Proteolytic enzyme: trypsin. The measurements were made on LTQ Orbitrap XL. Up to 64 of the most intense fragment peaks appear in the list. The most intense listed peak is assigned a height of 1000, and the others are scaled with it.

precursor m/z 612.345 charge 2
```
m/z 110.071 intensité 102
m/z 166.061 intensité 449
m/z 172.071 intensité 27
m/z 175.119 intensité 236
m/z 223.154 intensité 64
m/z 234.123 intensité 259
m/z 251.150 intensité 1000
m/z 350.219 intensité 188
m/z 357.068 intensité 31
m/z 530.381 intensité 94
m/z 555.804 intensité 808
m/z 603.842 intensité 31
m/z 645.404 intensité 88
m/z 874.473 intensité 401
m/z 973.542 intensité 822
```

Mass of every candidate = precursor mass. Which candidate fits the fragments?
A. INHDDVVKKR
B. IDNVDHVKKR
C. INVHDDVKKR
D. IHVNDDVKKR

D, sequence IHVNDDVKKR. b and y ion matches: 3 for A, 3 for B, 4 for C and 8 for D.

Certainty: very high, 99%
Annotated peaks: imm(H) 110.071 | y1 175.119 | a2 223.154 | b2 251.150 | b3 350.219 | y4 530.381 | y9(2+) 555.804 | y5 645.404 | y7 874.473 | y8 973.542